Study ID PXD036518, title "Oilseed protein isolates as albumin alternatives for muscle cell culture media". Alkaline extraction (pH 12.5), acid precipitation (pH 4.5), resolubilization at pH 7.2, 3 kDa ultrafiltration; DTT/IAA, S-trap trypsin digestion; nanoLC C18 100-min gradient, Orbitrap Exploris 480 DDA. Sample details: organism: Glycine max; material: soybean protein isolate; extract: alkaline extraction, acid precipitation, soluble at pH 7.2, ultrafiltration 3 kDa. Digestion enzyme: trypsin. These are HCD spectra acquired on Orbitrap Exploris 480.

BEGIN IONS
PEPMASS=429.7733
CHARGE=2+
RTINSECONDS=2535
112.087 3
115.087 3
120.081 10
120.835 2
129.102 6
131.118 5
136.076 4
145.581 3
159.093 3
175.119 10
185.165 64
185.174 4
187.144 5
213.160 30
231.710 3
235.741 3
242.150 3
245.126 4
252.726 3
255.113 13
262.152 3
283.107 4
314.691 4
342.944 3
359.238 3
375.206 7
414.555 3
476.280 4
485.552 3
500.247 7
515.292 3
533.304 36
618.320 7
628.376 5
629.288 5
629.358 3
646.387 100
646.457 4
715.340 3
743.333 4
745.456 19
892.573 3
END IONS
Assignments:
y1 +R	175.119
y2 +S	262.152
y4 +TL	476.280
y5 +G	533.304
y6 +L	646.387
y7 +V	745.456
b2 +IV	213.160
y2-NH3	245.126
y5-H2O	515.292
y6-H2O	628.376
y6-NH3	629.358
y6-H2O++	314.691
a2	185.165
immonium R-NH3	112.087
Best candidate: IVLGTLSR
Confidence: favoured, 65%
Runners-up: LVIGTSLR (outside chance, 35%)
The fragments do not clearly separate these candidates.
Observed mass: 857.532 Da